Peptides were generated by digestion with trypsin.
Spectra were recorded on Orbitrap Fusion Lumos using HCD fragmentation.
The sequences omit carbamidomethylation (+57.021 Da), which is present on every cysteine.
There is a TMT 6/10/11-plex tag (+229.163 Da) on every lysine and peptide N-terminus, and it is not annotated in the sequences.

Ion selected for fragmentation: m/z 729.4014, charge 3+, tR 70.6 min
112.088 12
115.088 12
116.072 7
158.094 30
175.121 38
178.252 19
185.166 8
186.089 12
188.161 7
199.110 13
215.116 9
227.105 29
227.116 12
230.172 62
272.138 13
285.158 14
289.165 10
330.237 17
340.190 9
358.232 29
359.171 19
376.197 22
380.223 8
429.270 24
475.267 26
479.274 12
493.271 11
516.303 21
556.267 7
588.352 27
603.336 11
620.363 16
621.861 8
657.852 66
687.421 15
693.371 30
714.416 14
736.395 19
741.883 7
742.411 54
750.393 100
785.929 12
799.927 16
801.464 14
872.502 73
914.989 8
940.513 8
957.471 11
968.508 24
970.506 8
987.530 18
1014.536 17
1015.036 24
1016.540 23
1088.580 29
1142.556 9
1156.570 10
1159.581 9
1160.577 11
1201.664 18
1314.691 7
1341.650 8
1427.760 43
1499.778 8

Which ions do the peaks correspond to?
{"y1 +R": 175.121, "y3 +GG": 289.165, "y4 +S": 376.197, "y5 +V": 475.267, "y6 +I": 588.352, "y7 +V": 687.421, "y8 +N": 801.464, "y9 +A": 872.502, "y10 +D": 987.530, "y11 +T": 1088.580, "y12 +L": 1201.664, "y14 +PE": 1427.760, "y18^2": 914.989, "b1 +Q": 358.232, "b2 +A": 429.270, "b3 +S": 516.303, "b4 +S": 603.336, "b5^2 +R": 380.223, "b7^2 +PE": 493.271, "b10 +LTD": 1314.691, "b10^2": 657.852, "b11^2 +A": 693.371, "b12 +N": 1499.778, "b12^2": 750.393, "b13^2 +V": 799.927, "y1-NH3": 158.094, "y2-NH3": 215.116, "y3-NH3": 272.138, "y4-NH3": 359.171, "y10-NH3": 970.506, "b5-NH3": 742.411, "b7-NH3": 968.508, "b12-NH3^2": 741.883, "b16-H2O^2": 940.513, "a1": 330.237, "internal AN": 186.089, "internal PE-CO": 199.110, "internal PE": 227.105, "internal ANV": 285.158, "internal PEL": 340.190, "internal PELTD": 556.267, "imm(R-NH3)": 112.088, "tag ion": 230.172}

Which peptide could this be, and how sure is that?
QASSRPELTDANVIVSGGR [99%]

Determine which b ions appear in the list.
b1, b2, b3, b4, b5, b7, b10, b11, b12 and b13.

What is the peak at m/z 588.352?
Identity of m/z 588.352: y6 - the last 6 residues (IVSGGR), charge 1+.

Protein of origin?
Electron transfer flavoprotein alpha/beta-subunit (Dhaf_4534, B8FWN7), residues 198 to 216.